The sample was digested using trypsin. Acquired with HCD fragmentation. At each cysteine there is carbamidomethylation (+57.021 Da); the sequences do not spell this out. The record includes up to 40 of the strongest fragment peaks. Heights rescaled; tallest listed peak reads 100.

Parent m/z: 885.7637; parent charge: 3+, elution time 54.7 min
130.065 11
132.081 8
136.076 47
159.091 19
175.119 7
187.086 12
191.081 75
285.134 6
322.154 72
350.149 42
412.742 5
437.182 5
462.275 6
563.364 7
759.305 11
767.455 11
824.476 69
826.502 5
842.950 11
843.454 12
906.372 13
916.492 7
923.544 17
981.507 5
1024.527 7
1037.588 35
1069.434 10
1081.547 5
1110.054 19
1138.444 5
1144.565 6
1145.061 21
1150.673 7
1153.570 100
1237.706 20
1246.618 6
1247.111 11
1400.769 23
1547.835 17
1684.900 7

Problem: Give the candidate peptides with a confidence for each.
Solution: {"YWSGNSEFHFYSINVGGFFKLR": "secure"}

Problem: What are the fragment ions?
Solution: y20^2 (1153.570), a2 (322.154), y7 (824.476), Y immonium (136.076), b2 (350.149), y9 (1037.588), y12 (1400.769), y20-NH3^2 (1145.061), y11 (1237.706), y19^2 (1110.054), W immonium (159.091), y8 (923.544), y13 (1547.835), y14^2 13C (843.454), y6 (767.455), y21^2 13C (1247.111), y14^2 (842.950), y10 (1150.673), y17^2 (1024.527), y1 (175.119), y14 (1684.900), y15^2 (916.492), y4 (563.364), y8^2 (462.275), y21^2 (1246.618), y20-H2O^2 (1144.565), int. FH (285.134), b3 (437.182), y7^2 (412.742), y18^2 (1081.547)

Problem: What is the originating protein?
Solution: Tumor necrosis factor ligand superfamily member 11 (TNFSF11, O14788), residues 263 to 284.

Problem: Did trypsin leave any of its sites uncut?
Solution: 1 in total, after K20.